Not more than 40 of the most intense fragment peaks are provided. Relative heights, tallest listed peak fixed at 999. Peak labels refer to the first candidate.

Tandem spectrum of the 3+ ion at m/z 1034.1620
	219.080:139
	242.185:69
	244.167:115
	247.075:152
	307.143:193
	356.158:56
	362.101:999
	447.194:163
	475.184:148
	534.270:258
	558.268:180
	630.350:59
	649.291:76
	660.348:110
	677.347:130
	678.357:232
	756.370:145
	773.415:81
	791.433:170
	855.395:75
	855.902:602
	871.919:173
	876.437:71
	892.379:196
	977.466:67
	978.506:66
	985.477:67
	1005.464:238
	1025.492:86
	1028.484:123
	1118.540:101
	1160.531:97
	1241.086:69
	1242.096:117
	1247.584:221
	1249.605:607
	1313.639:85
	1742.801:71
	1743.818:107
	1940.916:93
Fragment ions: 307.14 [y2 +C[Carbamidomethyl]K]; 534.27 [y5 +GGI]; 649.29 [y6 +D]; 892.38 [y8 +NE]; 1005.46 [y9 +I]; 1118.54 [y10 +I]; 1247.58 [y11 +E]; 871.92 [y16^2]; 1940.92 [y18 +PT]; 1249.61 [y24^2]; 1313.64 [y25^2 +K]; 247.08 [b2 +DM]; 362.10 [b3 +D]; 475.18 [b4 +I]; 1160.53 [b11]; 1241.09 [y24-NH3^2]; 219.08 [a2]; 1028.48 [prec-NH3^3]; 242.19 [internal IK]; 558.27 [internal PGSMGK]
Candidate sequences:
1) DMDIKPGSMGKPTPGNQVEIINEDGGIC[Carbamidomethyl]K [0.90]
Elemental formula: C129H214N36O46S3; Bond coverage: 13 of 28; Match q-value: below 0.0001; Species: Bacillus atrophaeus; Observed mass: 3099.464 Da; Order not fixed by the main ion series: D1-M2, P6-K11, P12-T13, P14-V18, N22-E23, G25-I27, C28-K29

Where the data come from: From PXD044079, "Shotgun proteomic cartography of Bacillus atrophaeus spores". The sample derives from Bacillus atrophaeus ATCC 9372. Sample details: strain: ATCC 9372; material: spores; extract: SDS-PAGE single band, trypsin digest. Proteins were digested with trypsin. Instrument: Q Exactive HF.